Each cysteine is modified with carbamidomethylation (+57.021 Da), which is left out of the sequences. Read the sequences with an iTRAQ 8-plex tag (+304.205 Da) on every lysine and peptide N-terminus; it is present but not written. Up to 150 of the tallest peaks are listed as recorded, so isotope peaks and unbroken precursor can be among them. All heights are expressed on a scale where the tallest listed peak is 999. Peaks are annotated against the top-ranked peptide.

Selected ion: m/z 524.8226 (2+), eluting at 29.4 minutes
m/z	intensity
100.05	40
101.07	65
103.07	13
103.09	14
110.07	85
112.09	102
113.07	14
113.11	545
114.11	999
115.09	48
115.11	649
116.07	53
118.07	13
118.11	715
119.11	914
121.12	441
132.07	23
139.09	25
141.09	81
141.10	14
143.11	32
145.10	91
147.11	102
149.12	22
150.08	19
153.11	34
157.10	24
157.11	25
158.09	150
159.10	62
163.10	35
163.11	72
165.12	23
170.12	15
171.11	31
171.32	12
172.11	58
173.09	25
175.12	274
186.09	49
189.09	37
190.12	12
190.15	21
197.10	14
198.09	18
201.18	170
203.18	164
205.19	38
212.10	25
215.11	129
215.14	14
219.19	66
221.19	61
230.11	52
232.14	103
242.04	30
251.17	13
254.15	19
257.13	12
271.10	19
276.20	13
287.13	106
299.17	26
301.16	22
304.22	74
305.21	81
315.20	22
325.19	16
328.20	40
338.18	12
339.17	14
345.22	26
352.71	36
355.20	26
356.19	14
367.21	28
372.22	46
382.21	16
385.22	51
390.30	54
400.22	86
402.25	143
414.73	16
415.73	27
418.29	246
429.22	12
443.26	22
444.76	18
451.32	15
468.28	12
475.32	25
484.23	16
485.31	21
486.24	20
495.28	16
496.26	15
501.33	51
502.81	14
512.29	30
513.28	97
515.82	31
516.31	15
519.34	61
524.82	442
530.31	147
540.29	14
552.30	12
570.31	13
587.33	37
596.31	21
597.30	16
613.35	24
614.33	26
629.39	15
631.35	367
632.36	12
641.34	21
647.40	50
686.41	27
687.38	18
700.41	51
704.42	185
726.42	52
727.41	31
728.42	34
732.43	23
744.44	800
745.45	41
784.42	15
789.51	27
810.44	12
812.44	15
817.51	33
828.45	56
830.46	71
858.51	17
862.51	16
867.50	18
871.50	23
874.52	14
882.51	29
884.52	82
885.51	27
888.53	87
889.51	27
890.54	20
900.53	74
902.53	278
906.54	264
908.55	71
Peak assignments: y(1) at 175.12, y(2) at 232.14, y(3) at 345.22, y(4) at 402.25, y(5) at 530.31, y(6) at 631.35, b(1) at 418.29, b(2) at 519.34, b(3) at 647.40, b(4) at 704.42, b(5) at 817.51, y(1)-H2O at 157.11, y(1)-NH3 at 158.09, y(2)-NH3 at 215.11, y(3)-NH3 at 328.20, y(4)-NH3 at 385.22, y(5)-NH3 at 513.28, y(6)-H2O at 613.35, y(6)-NH3 at 614.33, b(2)-H2O at 501.33, b(3)-H2O at 629.39, b(4)-H2O at 686.41, a(1) at 390.30, a(5) at 789.51, precursor-H2O^2+ at 515.82, precursor-NH3^2+ at 516.31, precursor^2+ at 524.82, int TQG at 287.13, int QGI at 299.17, int QGIG at 356.19, int TQGI at 400.22, immonium Q at 101.07, immonium R-NH3 at 112.09, reporter ion at 113.11, reporter ion at 114.11, reporter ion at 115.11, reporter ion at 118.11, reporter ion at 119.11, reporter ion at 121.12
Suggested sequence: LTQGIGR
Confidence: 99%
Modified residues: only the fixed ones; Theoretical neutral mass: 1047.6343 Da; Mass error: -3.5 ppm; Intensity explained: 60%; Cleavages seen: 6 of 6; Observed mass: 1047.631 Da

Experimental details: Sample species: Capra hircus. The protein sample was treated with trypsin for digestion. Note that the instrument was Q Exactive HF.